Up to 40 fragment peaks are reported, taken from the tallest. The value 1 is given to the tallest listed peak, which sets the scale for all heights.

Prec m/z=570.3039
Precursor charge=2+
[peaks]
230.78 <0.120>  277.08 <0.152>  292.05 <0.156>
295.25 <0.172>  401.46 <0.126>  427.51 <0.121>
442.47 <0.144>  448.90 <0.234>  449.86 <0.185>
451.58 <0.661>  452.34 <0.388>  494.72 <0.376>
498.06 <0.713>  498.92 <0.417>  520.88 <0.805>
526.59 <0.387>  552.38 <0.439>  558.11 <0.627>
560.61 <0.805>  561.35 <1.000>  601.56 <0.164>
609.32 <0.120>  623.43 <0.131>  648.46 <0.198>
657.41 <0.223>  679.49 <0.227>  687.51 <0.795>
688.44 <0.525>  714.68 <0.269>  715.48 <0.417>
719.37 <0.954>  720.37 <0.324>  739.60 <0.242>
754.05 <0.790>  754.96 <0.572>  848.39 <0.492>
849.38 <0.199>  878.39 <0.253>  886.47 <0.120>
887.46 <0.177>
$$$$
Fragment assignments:
- y6, 719.37
- y7, 848.39
- b3, 292.05
- b6, 609.32
- p-H2O(2+), 561.35
- y6 iso1, 720.37
- y7 iso1, 849.38
Proposed peptide: SGFEGMFTK(+4)K(+4)
Probability: 0.99
Modified residues: a SILAC label on K9 and a SILAC label on K10
Molecular formula: C51H70[2H]8N12O15S
Calculated mass: 1138.5932 Da
Error: +0.0 ppm
Share of listed intensity explained: 21%
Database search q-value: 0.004
Protein: E3 SUMO-protein ligase RanBP2 (RANBP2, P49792)
Observed mass: 1138.593 Da

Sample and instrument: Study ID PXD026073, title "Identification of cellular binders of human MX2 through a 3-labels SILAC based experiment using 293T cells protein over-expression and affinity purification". Source species: Homo sapiens. Experimental condition: strain: 293T; material: cell lysate; extract: streptavidin affinity purification. Digestion protease: trypsin. Measurements were performed with LTQ Orbitrap Velos as the instrument. Expect fragment mass errors of up to 0.5 m/z.